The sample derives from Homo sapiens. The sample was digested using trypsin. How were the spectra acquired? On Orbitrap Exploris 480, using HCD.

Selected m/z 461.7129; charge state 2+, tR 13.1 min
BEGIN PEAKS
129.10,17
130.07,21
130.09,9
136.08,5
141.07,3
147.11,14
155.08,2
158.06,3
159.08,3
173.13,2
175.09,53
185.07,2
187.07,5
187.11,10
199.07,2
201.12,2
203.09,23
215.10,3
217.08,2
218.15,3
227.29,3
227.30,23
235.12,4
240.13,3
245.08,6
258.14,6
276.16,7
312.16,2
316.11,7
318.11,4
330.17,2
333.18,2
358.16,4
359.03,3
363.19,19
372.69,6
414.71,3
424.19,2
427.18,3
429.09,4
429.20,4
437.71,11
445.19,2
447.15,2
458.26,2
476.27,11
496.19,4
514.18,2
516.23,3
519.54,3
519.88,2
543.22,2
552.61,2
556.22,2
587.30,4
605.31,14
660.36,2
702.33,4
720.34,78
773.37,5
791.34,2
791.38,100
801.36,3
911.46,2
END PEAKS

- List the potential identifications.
  1. MADELSEK (99%)

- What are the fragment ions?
  129.10 -> y(1)-H2O; 130.09 -> y(1)-NH3; 147.11 -> y(1); 159.08 -> internal-AD-CO; 173.13 -> internal-LS-CO; 175.09 -> a(2); 187.07 -> internal-AD; 199.07 -> internal-SE-H2O; 201.12 -> internal-LS; 203.09 -> b(2); 217.08 -> internal-SE; 245.08 -> internal-DE; 258.14 -> y(2)-H2O; 276.16 -> y(2); 312.16 -> internal-ELS-H2O; 316.11 -> internal-ADE; 318.11 -> b(3); 330.17 -> internal-ELS; 358.16 -> internal-DEL; 363.19 -> y(3); 429.20 -> internal-ADEL; 445.19 -> internal-DELS; 447.15 -> b(4); 458.26 -> y(4)-H2O; 476.27 -> y(4); 587.30 -> y(5)-H2O; 605.31 -> y(5); 702.33 -> y(6)-H2O; 720.34 -> y(6); 773.37 -> y(7)-H2O; 791.38 -> y(7)

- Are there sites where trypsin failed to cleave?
  It has none.

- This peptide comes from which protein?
  Caveolin-1 (CAV1, Q03135), residues 32 to 39.

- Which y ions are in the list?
  y1, y2, y3, y4, y5, y6 and y7.